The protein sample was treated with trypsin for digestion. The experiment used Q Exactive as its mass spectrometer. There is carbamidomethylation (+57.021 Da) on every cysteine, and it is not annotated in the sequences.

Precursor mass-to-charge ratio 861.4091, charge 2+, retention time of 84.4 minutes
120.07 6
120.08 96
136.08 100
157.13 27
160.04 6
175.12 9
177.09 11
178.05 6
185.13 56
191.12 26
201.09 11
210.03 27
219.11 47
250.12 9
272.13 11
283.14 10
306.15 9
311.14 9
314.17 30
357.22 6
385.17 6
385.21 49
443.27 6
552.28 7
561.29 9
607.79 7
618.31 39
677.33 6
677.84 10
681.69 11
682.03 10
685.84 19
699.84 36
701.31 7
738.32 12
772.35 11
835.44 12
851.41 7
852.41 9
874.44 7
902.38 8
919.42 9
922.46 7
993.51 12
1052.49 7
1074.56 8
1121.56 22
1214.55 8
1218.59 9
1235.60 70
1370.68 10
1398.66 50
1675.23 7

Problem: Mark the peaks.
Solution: y2 +AS (177.09), b2 +LA (185.13), b3 +E (314.17), b4 +A (385.21), b8 (835.44), b10 +GT (993.51), b11 +Q (1121.56), b11++ (561.29), b12 +N (1235.60), b12++ (618.31), b13 +Y (1398.66), b13++ (699.84), y3-H2O (306.15), b9-H2O (874.44), b11-H2O++ (552.28), b12-NH3 (1218.59), a2 (157.13), a4 (357.22), a13 (1370.68), parent-H2O++ (852.41), int. FA-CO (191.12), int. AE (201.09), int. FA (219.11), int. AEA (272.13), int. YF-CO (283.14), int. YF (311.14), imm. F (120.08), imm. Y (136.08)

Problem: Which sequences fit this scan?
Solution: LAEAIEAHGTQNYFAS (prob. 99%)

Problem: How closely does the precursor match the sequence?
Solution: The calculated m/z comes out at 861.4101, for an error of -1.2 ppm.